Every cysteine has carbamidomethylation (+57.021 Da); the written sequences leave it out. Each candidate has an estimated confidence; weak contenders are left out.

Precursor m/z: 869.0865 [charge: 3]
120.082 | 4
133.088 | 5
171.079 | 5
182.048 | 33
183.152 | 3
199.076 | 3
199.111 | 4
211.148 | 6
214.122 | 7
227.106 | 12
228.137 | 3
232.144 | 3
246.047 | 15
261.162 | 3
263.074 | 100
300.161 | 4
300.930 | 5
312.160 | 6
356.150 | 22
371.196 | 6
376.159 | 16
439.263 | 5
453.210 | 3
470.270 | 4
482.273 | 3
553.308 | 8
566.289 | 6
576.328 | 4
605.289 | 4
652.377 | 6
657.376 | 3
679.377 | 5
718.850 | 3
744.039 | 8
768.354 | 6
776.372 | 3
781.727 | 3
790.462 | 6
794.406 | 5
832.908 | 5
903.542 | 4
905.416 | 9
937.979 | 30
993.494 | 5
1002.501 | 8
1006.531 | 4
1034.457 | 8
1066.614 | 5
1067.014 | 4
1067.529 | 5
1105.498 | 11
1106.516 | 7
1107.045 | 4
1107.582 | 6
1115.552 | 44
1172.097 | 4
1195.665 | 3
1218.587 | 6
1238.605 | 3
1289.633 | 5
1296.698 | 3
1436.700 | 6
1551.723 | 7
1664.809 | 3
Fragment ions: y2 at 232.144; y5 at 605.289; y6 at 768.354; y7 at 905.416; y7++ at 453.210; y8 at 1034.457; y9 at 1105.498; y10 at 1218.587; y11 at 1289.633; y12 at 1436.700; y12++ at 718.850; y13 at 1551.723; y13++ at 776.372; y14 at 1664.809; y14++ at 832.908; y16++ at 937.979; y17++ at 1002.501; y18++ at 1067.014; y19++ at 1115.552; y19+++ at 744.039; y20++ at 1172.097; y20+++ at 781.727; b2 at 263.074; b3 at 376.159; y17-H2O++ at 993.494; y19-NH3++ at 1107.045; b2-CH4SO at 199.076; b3-CH4SO at 312.160; int(LP-CO) at 183.152; int(PE-CO) at 199.111; int(LP) at 211.148; int(PE) at 227.106; int(PEE) at 356.150; int(PIID) at 439.263; int(PEEPI) at 566.289; int(PEEPII) at 679.377; imm F at 120.082
Potential peptides:
1) DM[Oxidation]LPEEPIIDFALAEHYNQMGR 0.99
Mods: oxidation on M2
Molecular formula: C114H173N29O37S2
Share of listed intensity explained: 70%
Backbone bonds with an ion: 16 of 21
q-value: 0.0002
Residues the ladder does not order: D1-M2, P7-I8, N18-M20, G21-R22

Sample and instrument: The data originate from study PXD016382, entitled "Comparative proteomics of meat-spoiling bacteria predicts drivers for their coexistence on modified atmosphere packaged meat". Sample details: material: bacterial cells; medium: meat simulation medium; time: exponential growth phase. The digestion used trypsin. Fragmentation: HCD; instrument: Q Exactive HF-X.